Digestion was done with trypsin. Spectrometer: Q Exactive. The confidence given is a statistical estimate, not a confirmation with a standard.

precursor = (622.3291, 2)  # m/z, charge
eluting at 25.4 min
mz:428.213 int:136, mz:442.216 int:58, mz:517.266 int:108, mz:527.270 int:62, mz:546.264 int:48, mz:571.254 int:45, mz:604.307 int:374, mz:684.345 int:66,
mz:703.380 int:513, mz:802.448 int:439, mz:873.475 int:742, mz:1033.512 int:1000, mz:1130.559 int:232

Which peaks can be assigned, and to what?
y4 = 517.266 | y5 = 604.307 | y6 = 703.380 | y7 = 802.448 | y8 = 873.475 | y9 = 1033.512 | y10 = 1130.559 | b4 = 442.216 | internal PC[Carbamidomethyl]AVV = 527.270

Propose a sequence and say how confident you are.
IPC[Carbamidomethyl]AVVSNLDR, 99%

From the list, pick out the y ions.
y4, y5, y6, y7, y8, y9 and y10.

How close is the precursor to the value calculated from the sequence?
The computed m/z is 622.3268; the error is therefore +3.7 ppm.

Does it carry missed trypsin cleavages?
The peptide contains none.